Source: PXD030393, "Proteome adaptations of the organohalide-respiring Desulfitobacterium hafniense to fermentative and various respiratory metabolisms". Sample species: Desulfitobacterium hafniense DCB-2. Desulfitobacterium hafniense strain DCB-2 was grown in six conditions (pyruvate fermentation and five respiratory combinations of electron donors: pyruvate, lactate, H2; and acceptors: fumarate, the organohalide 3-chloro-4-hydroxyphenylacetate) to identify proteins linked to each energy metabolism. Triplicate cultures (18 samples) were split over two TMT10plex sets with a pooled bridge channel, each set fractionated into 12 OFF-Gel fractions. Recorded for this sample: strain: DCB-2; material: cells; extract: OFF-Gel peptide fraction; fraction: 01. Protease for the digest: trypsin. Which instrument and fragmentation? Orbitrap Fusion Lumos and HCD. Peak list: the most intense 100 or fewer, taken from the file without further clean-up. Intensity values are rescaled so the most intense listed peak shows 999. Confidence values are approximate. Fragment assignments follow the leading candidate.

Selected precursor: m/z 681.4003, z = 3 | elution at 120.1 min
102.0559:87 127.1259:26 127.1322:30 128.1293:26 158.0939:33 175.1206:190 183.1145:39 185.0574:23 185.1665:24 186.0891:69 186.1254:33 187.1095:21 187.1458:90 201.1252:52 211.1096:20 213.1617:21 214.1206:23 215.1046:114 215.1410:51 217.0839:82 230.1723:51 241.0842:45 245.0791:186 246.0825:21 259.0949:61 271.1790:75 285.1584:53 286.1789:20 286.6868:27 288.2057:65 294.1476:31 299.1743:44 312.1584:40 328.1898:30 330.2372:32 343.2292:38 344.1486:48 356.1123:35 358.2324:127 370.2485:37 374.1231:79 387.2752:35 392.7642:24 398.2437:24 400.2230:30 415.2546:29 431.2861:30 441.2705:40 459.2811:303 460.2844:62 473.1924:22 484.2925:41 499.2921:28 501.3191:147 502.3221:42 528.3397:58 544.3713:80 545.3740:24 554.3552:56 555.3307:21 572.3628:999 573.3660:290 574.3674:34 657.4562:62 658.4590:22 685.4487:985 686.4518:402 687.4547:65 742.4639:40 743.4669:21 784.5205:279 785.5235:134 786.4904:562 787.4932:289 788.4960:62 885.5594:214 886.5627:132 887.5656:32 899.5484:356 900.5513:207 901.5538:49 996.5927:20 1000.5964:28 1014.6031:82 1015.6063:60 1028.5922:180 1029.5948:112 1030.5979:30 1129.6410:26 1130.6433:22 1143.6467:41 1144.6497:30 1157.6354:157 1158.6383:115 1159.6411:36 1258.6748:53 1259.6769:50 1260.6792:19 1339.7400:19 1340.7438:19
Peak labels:
175.1206  y1 +R
288.2057  y2 +L
387.2752  y3 +V
501.3191  y4 +N
786.4904  y7 +TLA
885.5594  y8 +V
1014.6031  y9 +E
1143.6467  y10 +E
1258.6748  y11 +D
358.2324  b1 +(tmt)-Q
459.2811  b2 +T
572.3628  b3 +L
685.4487  b4 +I
784.5205  b5 +V
899.5484  b6 +D
1028.5922  b7 +E
1157.6354  b8 +E
158.0939  y1-NH3
271.1790  y2-NH3
370.2485  y3-NH3
484.2925  y4-NH3
996.5927  y9-H2O
499.2921  y9-NH3++
441.2705  b2-H2O
554.3552  b3-H2O
1339.7400  b10-H2O
330.2372  a1
431.2861  a2
544.3713  a3
657.4562  a4
1000.5964  a7
1129.6410  a8
183.1145  internal VT-H2O
185.1665  internal IV-CO
186.0891  internal AN
186.1254  internal NV-CO
187.1095  internal VD-CO
187.1458  internal TL-CO
201.1252  internal VT
213.1617  internal IV
214.1206  internal NV
215.1046  internal VD
215.1410  internal TL
217.0839  internal DE-CO
241.0842  internal EE-H2O
245.0791  internal DE
259.0949  internal EE
285.1584  internal ANV
286.1789  internal TLA
299.1743  internal LAN
328.1898  internal IVD
344.1486  internal VDE
356.1123  internal DEE-H2O
374.1231  internal DEE
398.2437  internal LANV
400.2230  internal TLAN
473.1924  internal VDEE
102.0559  Imm-E
230.1723  tag ion
127.1259  reporter ion
127.1322  reporter ion
128.1293  reporter ion
246.0825  internal DE isotope
460.2844  b2 isotope
502.3221  y4 isotope
545.3740  a3 isotope
573.3660  b3 isotope
574.3674  b3 2nd isotope
658.4590  a4 isotope
686.4518  b4 isotope
687.4547  b4 2nd isotope
785.5235  b5 isotope
787.4932  y7 isotope
788.4960  y7 2nd isotope
886.5627  y8 isotope
887.5656  y8 2nd isotope
900.5513  b6 isotope
901.5538  b6 2nd isotope
1015.6063  y9 isotope
1029.5948  b7 isotope
1030.5979  b7 2nd isotope
1130.6433  a8 isotope
1144.6497  y10 isotope
1158.6383  b8 isotope
1159.6411  b8 2nd isotope
1259.6769  y11 isotope
1260.6792  y11 2nd isotope
1340.7438  b10-H2O isotope
Shortlist:
1. (tmt)-QTLIVDEEVTLANVLR, 98%
Formula: C87[13C]4H157N22[15N]O29; Calculated monoisotopic mass: 2041.1622 Da; Intensity explained: 96%; Bonds covered: 13 of 15; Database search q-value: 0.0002; Protein match: Aldehyde oxidase and xanthine dehydrogenase molybdopterin binding (Dhaf_3146, B8G1B6); Residues: 13-28; Neutral mass: 2041.179 Da; Stretches of unproven order: T10-A12